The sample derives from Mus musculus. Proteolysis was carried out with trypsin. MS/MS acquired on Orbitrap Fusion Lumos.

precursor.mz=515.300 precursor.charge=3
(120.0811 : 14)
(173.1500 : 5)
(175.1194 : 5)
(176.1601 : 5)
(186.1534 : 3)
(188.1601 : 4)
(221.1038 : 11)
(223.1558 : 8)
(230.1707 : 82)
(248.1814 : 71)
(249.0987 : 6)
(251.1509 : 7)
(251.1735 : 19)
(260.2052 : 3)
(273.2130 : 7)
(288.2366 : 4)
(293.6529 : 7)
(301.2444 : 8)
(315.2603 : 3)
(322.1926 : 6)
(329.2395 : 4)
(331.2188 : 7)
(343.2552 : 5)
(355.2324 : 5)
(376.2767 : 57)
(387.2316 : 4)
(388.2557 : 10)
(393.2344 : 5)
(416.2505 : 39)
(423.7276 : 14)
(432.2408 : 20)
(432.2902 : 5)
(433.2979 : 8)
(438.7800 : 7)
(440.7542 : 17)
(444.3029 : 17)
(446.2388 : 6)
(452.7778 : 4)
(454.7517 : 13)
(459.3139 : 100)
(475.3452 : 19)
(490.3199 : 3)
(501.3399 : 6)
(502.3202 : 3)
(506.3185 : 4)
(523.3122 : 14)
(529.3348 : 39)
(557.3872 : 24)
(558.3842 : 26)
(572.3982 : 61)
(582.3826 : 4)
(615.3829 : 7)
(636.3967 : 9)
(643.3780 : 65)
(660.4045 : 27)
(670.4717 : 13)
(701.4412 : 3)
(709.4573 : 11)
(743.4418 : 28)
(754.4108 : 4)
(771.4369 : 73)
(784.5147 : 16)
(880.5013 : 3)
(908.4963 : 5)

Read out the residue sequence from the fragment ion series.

The precursor has m/z 515.300 and charge 3+, which gives a neutral mass of 1542.878 Da.

y series, C-terminal residue first, counted from water plus a proton (19.018):
y1 376.2767: +357.2589 = K(+229.16)
y2 523.3122: +147.0355 = M(+15.99)
y3 636.3967: +113.0845 = L/I
Remaining mass between the last y ion and MH+: 907.49 = a stretch that the mass alone does not identify

We read the b series from the N-terminus, starting from a proton (1.007):
b1 416.2505: +415.2432 = W with the terminal +229.16
b2 529.3348: +113.0843 = L/I
b3 643.3780: +114.0432 = N
b4 771.4369: +128.0589 = Q
b5 908.4963: +137.0594 = H
Final b -> MH+ less water: 617.38 = a stretch that the mass alone does not identify

Match = (tmt)-WINQHLM(ox)K(tmt), mass (calc.) = 1542.875 Da. The mass differences alone cannot distinguish L from I.

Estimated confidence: 99%
Ions assigned: 459.3139 -> y(2)-64, 230.1707 -> intact tag, 771.4369 -> b(4), 643.3780 -> b(3), 572.3982 -> y(3)-64, 376.2767 -> y(1), 529.3348 -> b(2), 416.2505 -> b(1), 743.4418 -> a(4), 523.3122 -> y(2), 454.7517 -> b(5)^2, 709.4573 -> y(4)-64, 388.2557 -> a(1), 636.3967 -> y(3), 615.3829 -> a(3), 446.2388 -> b(5)-17^2, 501.3399 -> a(2), 908.4963 -> b(5), 355.2324 -> y(4)-64^2, 387.2316 -> y(4)^2, 754.4108 -> b(4)-17, 880.5013 -> a(5)